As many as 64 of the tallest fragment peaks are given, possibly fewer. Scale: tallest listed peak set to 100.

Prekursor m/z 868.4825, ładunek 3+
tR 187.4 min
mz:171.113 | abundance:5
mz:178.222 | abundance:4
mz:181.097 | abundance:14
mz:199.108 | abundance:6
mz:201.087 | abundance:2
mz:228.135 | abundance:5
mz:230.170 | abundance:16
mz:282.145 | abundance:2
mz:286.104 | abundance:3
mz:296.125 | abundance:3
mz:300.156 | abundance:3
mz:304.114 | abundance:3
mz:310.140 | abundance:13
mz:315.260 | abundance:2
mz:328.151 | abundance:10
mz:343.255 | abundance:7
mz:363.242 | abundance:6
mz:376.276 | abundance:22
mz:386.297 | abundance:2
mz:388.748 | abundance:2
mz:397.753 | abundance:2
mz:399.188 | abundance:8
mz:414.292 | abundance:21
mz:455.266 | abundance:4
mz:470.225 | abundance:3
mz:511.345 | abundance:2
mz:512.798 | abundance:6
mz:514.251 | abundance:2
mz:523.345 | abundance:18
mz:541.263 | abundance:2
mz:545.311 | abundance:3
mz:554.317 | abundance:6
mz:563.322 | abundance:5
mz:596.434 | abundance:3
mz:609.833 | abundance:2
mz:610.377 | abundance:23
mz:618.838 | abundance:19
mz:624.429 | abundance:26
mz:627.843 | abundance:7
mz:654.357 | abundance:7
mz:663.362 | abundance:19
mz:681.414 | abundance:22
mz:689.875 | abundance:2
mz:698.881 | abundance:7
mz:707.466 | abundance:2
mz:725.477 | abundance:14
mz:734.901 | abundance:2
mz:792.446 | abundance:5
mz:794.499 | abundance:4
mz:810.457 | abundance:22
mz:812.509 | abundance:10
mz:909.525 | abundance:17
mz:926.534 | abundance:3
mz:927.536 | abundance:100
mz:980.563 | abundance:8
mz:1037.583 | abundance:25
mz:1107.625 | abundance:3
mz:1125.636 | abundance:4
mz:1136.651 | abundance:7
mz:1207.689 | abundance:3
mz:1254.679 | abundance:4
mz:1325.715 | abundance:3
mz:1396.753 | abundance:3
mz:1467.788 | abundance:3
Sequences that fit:
  (tmt)-LAPITSDPTEAAAVGAVEASFK(tmt) [very high]
Modified residues: a TMT 6/10/11-plex tag on the N-terminus and a TMT 6/10/11-plex tag on K22 | Elemental formula: C111[13C]8H193N25[15N]2O37 | Calculated mass: 2602.4260 Da | Error: -0.1 ppm | Share of listed intensity explained: 82% | Backbone bonds with an ion: 20 of 21 | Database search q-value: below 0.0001 | Neutral mass: 2602.426 Da
Annotation:
y1	376.28
y2	523.35
y3	610.38
y4	681.41
y5	810.46
y6	909.53
y6(2+)	455.27
y7	980.56
y8	1037.58
y9	1136.65
y10	1207.69
b1	343.26
b2	414.29
b3	511.35
b4	624.43
b5	725.48
b6	812.51
b7	927.54
b9	1125.64
b10	1254.68
b11	1325.72
b12	1396.75
b13	1467.79
y5-18	792.45
b5-18	707.47
b6-18	794.50
b9-18	1107.63
a1	315.26
a2	386.30
a4	596.43
int AV	171.11
int PT-18	181.10
int PT	199.11
int EA	201.09
int AVG	228.14
int AVE-18	282.15
int TSD-18	286.10
int AVE	300.16
int TSD	304.11
int PTE-18	310.14
int PTE	328.15
int PTEA	399.19
int PTEAA	470.23
int PITSD	514.25
int PTEAAA	541.26
intact tag	230.17

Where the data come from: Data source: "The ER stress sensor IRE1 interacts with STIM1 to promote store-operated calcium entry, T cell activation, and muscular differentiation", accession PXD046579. The specimen is from Mus musculus. Experimental condition: strain: mouse embryonic fibroblasts; material: cells; medium: 25 mM glucose medium; extract: Fe-NTA phosphopeptide enrichment; mixed genotypes: IRE1 knockout and IRE1 knockout with IRE1-HA re-expression. Protease: trypsin. Instrument: Orbitrap Fusion Lumos (fragmentation by HCD).